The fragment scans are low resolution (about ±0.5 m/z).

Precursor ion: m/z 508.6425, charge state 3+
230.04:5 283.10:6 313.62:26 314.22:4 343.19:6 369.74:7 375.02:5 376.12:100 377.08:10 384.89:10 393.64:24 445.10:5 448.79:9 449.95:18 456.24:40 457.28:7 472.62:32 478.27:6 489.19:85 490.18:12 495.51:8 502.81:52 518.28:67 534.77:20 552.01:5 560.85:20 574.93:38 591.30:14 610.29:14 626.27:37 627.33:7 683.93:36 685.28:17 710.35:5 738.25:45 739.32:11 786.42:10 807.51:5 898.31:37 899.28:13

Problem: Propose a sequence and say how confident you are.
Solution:
* [TMT6plex]-ILPGQC[Carbamidomethyl]HIK[TMT6plex] (0.99)

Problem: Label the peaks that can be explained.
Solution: 376.12 is y1 | 489.19 is y2 | 626.27 is y3 | 313.62 is y3²⁺ | 786.42 is y4 | 393.64 is y4²⁺ | 534.77 is y7²⁺ | 591.30 is y8²⁺ | 343.19 is b1 | 456.24 is b2 | 610.29 is b4 | 738.25 is b5 | 369.74 is b5²⁺ | 898.31 is b6 | 449.95 is b6²⁺ | 518.28 is b7²⁺ | 574.93 is b8²⁺ | 502.81 is p-H2O³⁺ | 377.08 is y1 iso1 | 457.28 is b2 iso1 | 490.18 is y2 iso1 | 627.33 is y3 iso1 | 739.32 is b5 iso1 | 899.28 is b6 iso1

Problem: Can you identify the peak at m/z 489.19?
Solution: m/z 489.19 is y2: the last 2 residues (IK), charge 1+.

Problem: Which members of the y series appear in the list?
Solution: y1, y2, y3, y4, y7 and y8.

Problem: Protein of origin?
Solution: E3 ubiquitin-protein ligase RSP5 (RSP5, P39940), residues 450 to 458.